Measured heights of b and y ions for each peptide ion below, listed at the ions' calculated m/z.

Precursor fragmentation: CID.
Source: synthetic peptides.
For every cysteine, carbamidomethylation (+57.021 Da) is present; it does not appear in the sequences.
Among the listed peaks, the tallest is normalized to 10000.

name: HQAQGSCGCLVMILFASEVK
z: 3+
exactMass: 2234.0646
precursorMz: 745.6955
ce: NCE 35
mz: [233.114, 246.181, 266.125, 267.150, 305.141, 337.162, 375.224, 385.156, 397.226, 462.256, 465.220, 519.289, 522.242, 533.293, 550.224, 599.758, 609.274, 625.365, 665.279, 680.361, 705.380, 721.820, 733.891, 769.305, 778.363, 793.445, 813.906, 826.326, 857.422, 887.415, 906.529, 985.481, 986.357, 1037.570, 1049.510, 1099.441, 1136.638, 1198.509, 1249.722, 1329.550, 1409.753, 1442.634, 1466.775, 1702.786, 1773.823]
int: [341, 541, 33, 146, 146, 126, 2086, 402, 492, 3894, 388, 887, 569, 2017, 1232, 3269, 772, 1676, 4495, 7524, 1212, 3210, 2993, 1925, 5439, 3088, 873, 1060, 1133, 10000, 2139, 627, 1406, 2507, 1573, 1074, 535, 634, 507, 172, 107, 141, 25, 16, 32]
ann: ["b4^2+", "y2", "b2", "y5^2+", "b6^2+", "b3", "y3", "b7^2+", "y7^2+", "y4", "b4", "y9^2+", "b5", "y5", "b10^2+", "b11^2+", "b6", "y11^2+", "b12^2+", "y6", "y12^2+", "b13^2+", "y13^2+", "b7", "b14^2+", "y7", "y14^2+", "b8", "y15^2+", "b16^2+", "y8", "y18^2+", "b9", "y9", "y19^2+", "b10", "y10", "b11", "y11", "b12", "y12", "b13", "y13", "b15", "b16"]

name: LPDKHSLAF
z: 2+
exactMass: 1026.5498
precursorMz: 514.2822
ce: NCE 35
mz: [166.086, 211.144, 237.123, 296.166, 326.171, 339.682, 350.207, 351.700, 396.224, 409.214, 431.743, 437.239, 454.266, 457.740, 574.298, 591.325, 678.357, 702.393, 791.441, 817.420, 862.478, 914.473]
int: [565, 276, 1012, 26, 448, 216, 72, 118, 839, 1102, 8618, 102, 454, 10000, 651, 91, 500, 605, 1348, 1047, 613, 620]
ann: ["y1", "b2", "y2", "b5^2+", "b3", "b6^2+", "y3", "y6^2+", "b7^2+", "y7^2+", "b8^2+", "y4", "b4", "y8^2+", "y5", "b5", "b6", "y6", "b7", "y7", "b8", "y8"]

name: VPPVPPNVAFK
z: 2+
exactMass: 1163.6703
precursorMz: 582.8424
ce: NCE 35
mz: [197.128, 289.668, 294.181, 338.195, 365.218, 386.721, 393.250, 436.255, 464.287, 484.782, 490.302, 533.308, 578.330, 587.355, 675.382, 701.398, 772.435, 800.466, 871.504, 968.556, 1018.572, 1065.609]
int: [1317, 54, 534, 256, 696, 1122, 2515, 368, 124, 2888, 613, 8496, 42, 81, 439, 480, 5474, 223, 476, 10000, 175, 70]
ann: ["b2", "y5^2+", "y2", "y6^2+", "y3", "y7^2+", "b4", "y8^2+", "y4", "y9^2+", "b5", "y10^2+", "y5", "b6", "y6", "b7", "y7", "b8", "y8", "y9", "b10", "y10"]

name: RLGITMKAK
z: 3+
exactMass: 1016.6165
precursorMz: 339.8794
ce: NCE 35
mz: [147.113, 164.111, 173.626, 218.150, 220.653, 239.146, 270.192, 271.176, 289.670, 327.214, 346.212, 346.245, 374.723, 400.744, 431.265, 436.263, 440.298, 477.285, 541.346, 578.333, 672.386, 691.417, 748.439, 800.481]
int: [667, 33, 131, 1164, 36, 872, 425, 1433, 7031, 7217, 1616, 1616, 184, 229, 95, 2389, 10000, 5767, 1703, 3604, 665, 55, 20, 11]
ann: ["y1", "b3^2+", "y3^2+", "y2", "b4^2+", "y4^2+", "b2", "b5^2+", "y5^2+", "b3", "y6^2+", "y3", "y7^2+", "b7^2+", "y8^2+", "b8^2+", "b4", "y4", "b5", "y5", "b6", "y6", "y7", "b7"]

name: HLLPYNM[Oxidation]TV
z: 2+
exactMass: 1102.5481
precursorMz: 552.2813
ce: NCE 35
mz: [219.134, 231.147, 251.150, 364.234, 366.169, 369.700, 443.218, 461.287, 480.212, 493.742, 624.350, 643.276, 738.393, 740.328, 853.412, 885.429, 986.476]
int: [908, 28, 1427, 5039, 542, 19, 1355, 141, 1351, 10000, 848, 134, 688, 7554, 145, 2161, 847]
ann: ["y2", "b4^2+", "b2", "b3", "y3", "b6^2+", "b7^2+", "b4", "y4", "b8^2+", "b5", "y5", "b6", "y6", "y7", "b7", "b8"]

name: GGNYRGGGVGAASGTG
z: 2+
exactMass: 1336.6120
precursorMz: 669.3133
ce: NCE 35
mz: [229.093, 234.108, 321.140, 360.165, 392.156, 392.178, 463.215, 473.728, 473.739, 509.247, 520.236, 548.258, 552.763, 555.270, 581.273, 605.279, 612.292, 619.305, 631.797, 662.300, 676.326, 719.322, 733.348, 790.369, 818.390, 875.412, 946.449, 946.470, 1017.486, 1104.518, 1109.533, 1161.540, 1223.576]
int: [103, 371, 961, 37, 1802, 1802, 506, 280, 280, 986, 2690, 2483, 2778, 350, 2646, 880, 285, 815, 10000, 1140, 201, 1024, 317, 2068, 7563, 2173, 7637, 7637, 9175, 2859, 305, 1068, 12]
ann: ["b3", "y3", "y4", "b8^2+", "b4", "y5", "y6", "b11^2+", "y12^2+", "b12^2+", "y7", "b5", "b13^2+", "y13^2+", "b14^2+", "b6", "y14^2+", "y8", "b15^2+", "b7", "y9", "b8", "y10", "y11", "b9", "b10", "b11", "y12", "b12", "b13", "y13", "b14", "y14"]